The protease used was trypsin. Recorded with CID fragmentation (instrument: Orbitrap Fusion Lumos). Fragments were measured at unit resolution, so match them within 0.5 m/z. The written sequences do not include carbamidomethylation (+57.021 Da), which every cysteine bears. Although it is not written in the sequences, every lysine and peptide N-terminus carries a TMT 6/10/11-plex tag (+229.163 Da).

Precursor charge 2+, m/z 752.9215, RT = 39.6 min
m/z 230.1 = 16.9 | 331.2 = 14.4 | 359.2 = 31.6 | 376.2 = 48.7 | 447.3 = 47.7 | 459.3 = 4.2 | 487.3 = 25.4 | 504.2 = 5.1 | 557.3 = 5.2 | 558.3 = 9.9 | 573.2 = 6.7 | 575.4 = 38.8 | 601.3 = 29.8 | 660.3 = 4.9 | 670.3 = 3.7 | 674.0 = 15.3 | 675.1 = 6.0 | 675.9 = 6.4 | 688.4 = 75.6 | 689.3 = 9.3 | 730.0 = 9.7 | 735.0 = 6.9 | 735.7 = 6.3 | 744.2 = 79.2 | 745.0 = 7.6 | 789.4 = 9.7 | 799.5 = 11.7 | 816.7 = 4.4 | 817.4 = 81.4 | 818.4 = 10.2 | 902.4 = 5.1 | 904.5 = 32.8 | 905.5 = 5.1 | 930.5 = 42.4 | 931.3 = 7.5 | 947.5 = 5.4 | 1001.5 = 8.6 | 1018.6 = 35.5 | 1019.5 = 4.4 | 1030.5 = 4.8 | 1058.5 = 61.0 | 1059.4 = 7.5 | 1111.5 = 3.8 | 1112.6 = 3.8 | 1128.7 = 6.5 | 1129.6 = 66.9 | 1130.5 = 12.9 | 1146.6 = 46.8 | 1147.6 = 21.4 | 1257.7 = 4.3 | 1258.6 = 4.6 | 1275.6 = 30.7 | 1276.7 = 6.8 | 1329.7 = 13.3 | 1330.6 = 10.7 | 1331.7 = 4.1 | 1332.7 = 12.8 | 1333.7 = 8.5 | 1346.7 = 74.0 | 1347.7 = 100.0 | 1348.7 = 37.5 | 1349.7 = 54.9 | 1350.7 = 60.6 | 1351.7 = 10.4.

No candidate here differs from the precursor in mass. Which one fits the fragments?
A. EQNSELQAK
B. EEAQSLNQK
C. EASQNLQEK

(A)
Ion types: b and y; matched: 14 for A, 7 for B and 4 for C.

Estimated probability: 0.99
Fragment ions:
376.2: y1+
447.3: y2+
575.4: y3+
688.4: y4+
817.4: y5+
904.5: y6+
1018.6: y7+
1146.6: y8+
359.2: b1+
487.3: b2+
601.3: b3+
930.5: b6+
1058.5: b7+
1129.6: b8+
557.3: y3-H2O+
558.3: y3-NH3+
1001.5: y7-NH3+
1128.7: y8-H2O+
670.3: b4-H2O+
1111.5: b8-H2O+
1112.6: b8-NH3+
331.2: a1+
459.3: a2+
573.2: a3+
660.3: a4+
789.4: a5+
902.4: a6+
1030.5: a7+
799.5: y5-H2O+ or b5-H2O+
744.2: precursor-H2O++
689.3: y4+ isotope
818.4: y5+ isotope
905.5: y6+ isotope
931.3: b6+ isotope
1019.5: y7+ isotope
1059.4: b7+ isotope
1130.5: b8+ isotope
1147.6: y8+ isotope